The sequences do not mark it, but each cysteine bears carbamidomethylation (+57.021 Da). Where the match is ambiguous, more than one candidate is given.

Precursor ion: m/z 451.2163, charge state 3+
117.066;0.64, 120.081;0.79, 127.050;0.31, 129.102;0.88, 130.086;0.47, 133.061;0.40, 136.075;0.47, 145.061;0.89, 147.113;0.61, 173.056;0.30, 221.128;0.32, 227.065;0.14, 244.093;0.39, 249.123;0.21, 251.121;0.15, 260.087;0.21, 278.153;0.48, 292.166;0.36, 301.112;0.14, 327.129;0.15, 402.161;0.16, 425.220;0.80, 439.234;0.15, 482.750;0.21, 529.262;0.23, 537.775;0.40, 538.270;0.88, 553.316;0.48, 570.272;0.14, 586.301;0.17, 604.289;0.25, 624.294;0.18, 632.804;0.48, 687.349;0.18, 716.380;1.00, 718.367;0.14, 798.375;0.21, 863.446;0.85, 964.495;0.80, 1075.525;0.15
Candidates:
- SGDQTFYKFMK | 0.99
Monoisotopic mass: 1350.6278 Da
Mass error: -0.6 ppm
Intensity explained: 90%
Observed mass: 1350.627 Da
Order not shown by the fragments: none
Labelled peaks:
117.066  a2
120.081  imm F
127.050  b2-H2O
129.102  y1-H2O
130.086  y1-NH3
136.075  imm Y
145.061  b2
147.113  y1
173.056  int GD
221.128  int TF-CO
244.093  int DQ
249.123  int TF
260.087  b3
278.153  y2
292.166  int YK
301.112  int GDQ
402.161  int GDQT
425.220  y3
439.234  int FYK
482.750  y7^2
537.775  y8-H2O^2
538.270  y8-NH3^2
553.316  y4
570.272  int YKFM
586.301  int FYKF
604.289  y9^2
624.294  y10-NH3^2
632.804  y10^2
716.380  y5
863.446  y6
964.495  y7
1075.525  y8-NH3

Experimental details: This one is from Homo sapiens. Protein cleavage by trypsin. MS2 fragmentation method: HCD.